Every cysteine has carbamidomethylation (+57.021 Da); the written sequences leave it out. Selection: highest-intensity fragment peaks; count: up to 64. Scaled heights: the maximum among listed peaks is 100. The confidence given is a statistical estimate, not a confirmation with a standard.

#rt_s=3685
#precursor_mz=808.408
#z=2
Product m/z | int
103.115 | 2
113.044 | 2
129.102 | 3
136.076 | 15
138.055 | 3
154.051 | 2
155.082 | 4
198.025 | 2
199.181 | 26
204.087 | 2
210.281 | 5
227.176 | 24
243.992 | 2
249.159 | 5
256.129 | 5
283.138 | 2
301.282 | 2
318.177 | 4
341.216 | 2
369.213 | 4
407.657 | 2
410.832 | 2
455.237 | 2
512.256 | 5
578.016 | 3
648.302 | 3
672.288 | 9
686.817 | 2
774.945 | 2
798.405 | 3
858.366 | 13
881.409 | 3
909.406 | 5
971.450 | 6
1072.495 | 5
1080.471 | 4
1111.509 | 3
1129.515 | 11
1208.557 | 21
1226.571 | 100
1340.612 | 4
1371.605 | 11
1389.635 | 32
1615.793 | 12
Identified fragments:
318.177: y3
455.237: y4
512.256: y5
672.288: y6
858.366: y7
971.450: y8
1072.495: y9
1129.515: y10
1226.571: y11
1389.635: y12
227.176: b2
129.102: y1-H2O
1111.509: y10-H2O
1208.557: y11-H2O
199.181: a2
1615.793: prec
155.082: internal PG
256.129: internal PGT
369.213: internal PGTL
136.076: immonium Y
Candidate: IIYPGTLWCGHGNK (prob. 0.99)
Modifications: only the fixed ones; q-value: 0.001; Protein's organism: Apis mellifera

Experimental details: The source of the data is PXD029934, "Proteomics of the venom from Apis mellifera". Sampled organism(s): Apis mellifera. Protease used: trypsin. Instrument of acquisition: Q Exactive HF-X.